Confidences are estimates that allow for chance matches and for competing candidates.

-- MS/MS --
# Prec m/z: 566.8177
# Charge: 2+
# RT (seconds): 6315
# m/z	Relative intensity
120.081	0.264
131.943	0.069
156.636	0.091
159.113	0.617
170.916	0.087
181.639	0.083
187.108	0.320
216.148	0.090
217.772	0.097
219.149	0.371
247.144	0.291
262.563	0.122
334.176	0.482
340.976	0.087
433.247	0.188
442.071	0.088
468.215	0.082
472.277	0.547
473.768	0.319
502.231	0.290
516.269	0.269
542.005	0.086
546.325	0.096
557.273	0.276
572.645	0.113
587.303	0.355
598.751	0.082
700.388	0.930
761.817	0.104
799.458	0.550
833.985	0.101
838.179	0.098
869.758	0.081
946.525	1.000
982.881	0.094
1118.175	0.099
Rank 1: SVFVIDPKK[Succinyl] (tentative) / SVFVIDPK[Succinyl]K (tentative)
Marked peaks, assuming the first: 946.525 y7; 700.388 y5; 159.113 a2; 799.458 y6; 472.277 y3; 334.176 b3; 219.149 int(VF-CO); 587.303 y4; 187.108 b2; 473.768 y7^2; 247.144 int(VF); 120.081 imm F; 433.247 b4; 546.325 b5

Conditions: The biological material was derived from Saccharomyces cerevisiae. Conditions of this sample: material: mitochondria (mitoplasts); genotype: wild type; extract: anti-succinyllysine enrichment. The protease used was trypsin. The measurements used LTQ Orbitrap Elite as the mass spectrometer and HCD for fragmentation.